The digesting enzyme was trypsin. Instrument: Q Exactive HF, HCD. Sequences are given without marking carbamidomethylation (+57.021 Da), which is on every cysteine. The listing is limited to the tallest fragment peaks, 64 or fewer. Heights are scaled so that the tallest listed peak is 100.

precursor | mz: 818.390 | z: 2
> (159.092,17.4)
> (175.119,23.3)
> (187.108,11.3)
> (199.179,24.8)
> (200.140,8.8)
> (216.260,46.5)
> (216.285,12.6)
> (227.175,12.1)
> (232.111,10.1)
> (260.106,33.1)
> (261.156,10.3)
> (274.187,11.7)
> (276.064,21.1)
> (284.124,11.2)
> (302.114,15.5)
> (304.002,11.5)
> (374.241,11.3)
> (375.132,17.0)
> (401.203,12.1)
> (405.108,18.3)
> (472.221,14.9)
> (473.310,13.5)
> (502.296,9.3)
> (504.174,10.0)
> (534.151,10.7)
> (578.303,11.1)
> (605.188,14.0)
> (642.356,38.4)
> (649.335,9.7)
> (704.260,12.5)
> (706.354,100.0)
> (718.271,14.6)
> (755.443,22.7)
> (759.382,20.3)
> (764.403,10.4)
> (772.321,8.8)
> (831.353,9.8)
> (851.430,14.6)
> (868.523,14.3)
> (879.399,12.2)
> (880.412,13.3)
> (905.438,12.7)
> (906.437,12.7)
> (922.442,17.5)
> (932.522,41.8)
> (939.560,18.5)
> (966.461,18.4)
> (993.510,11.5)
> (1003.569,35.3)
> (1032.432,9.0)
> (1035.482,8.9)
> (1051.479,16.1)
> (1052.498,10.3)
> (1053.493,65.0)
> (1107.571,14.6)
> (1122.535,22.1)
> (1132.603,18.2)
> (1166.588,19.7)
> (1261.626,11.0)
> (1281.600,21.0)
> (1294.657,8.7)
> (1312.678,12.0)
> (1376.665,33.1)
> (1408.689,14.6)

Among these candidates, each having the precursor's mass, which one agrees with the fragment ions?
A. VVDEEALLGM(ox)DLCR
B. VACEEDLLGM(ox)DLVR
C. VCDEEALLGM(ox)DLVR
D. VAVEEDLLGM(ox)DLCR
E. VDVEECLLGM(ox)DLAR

Answer: C
Totals of matched b and y ions: 2 for A, 7 for B, 13 for C, 2 for D and 1 for E.

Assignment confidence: confident
Matched peaks: 175.119 -> y1, 274.187 -> y2, 502.296 -> y4, 649.335 -> y5, 706.354 -> y6, 932.522 -> y8, 1003.569 -> y9, 1132.603 -> y10, 1376.665 -> y12, 260.106 -> b2, 375.132 -> b3, 504.174 -> b4, 704.260 -> b6, 642.356 -> y6-64, 755.443 -> y7-64, 868.523 -> y8-64, 939.560 -> y9-64, 1312.678 -> y12-64, 232.111 -> a2, 405.108 -> internal CDE, 534.151 -> internal CDEE